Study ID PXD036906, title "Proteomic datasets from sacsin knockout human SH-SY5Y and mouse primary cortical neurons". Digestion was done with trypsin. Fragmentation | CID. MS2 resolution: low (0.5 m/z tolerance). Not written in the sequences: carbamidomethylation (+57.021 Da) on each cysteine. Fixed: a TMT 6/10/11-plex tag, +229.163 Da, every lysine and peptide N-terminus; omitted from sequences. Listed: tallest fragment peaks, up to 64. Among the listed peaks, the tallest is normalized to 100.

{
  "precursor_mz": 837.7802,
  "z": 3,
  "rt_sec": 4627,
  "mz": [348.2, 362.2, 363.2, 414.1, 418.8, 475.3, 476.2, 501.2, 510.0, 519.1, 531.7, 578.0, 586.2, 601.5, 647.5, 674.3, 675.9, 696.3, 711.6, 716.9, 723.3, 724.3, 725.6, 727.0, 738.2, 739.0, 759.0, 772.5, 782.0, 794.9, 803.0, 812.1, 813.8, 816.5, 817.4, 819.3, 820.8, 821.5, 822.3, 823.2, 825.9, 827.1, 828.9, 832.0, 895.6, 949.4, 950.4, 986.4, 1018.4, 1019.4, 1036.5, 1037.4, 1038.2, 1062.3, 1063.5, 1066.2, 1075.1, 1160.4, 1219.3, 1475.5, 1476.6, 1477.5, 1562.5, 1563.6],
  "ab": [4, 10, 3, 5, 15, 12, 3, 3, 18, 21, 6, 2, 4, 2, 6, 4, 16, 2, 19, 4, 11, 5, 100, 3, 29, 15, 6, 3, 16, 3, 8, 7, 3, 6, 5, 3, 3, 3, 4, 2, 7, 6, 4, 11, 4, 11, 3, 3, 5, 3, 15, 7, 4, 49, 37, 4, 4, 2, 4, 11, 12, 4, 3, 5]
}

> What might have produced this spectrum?
VLGSHLLSPCGVPELCSISTR
Probability: 0.99
Other possibilities: none close

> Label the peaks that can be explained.
b5²⁺ or y6²⁺ 362.2; a2 414.1; b6²⁺ or y7²⁺ 418.8; b7²⁺ 475.3; b8²⁺ 519.1; y9²⁺ 531.7; b4 586.2; b10²⁺ 647.5; b11²⁺ 675.9; b5 or y6 723.3; b12²⁺ 725.6; y13²⁺ 738.2; y14²⁺ 782.0; prec-H2O³⁺ 832.0; b7 949.4; b7 iso1 950.4; b8 1036.5; b8 iso1 1037.4; y9 1062.3; b18²⁺ 1075.1; y13 1475.5; y13 iso1 1476.6; y14 1562.5

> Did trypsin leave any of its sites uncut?
Zero missed sites.

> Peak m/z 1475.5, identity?
For m/z 1475.5, the assignment is y13: the last 13 residues (PCGVPELCSISTR), charge 1+.

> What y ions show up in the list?
y9, y13 and y14.

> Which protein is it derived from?
ERI1 exoribonuclease 3 (Eri3, Q8C460), residues 101 to 121.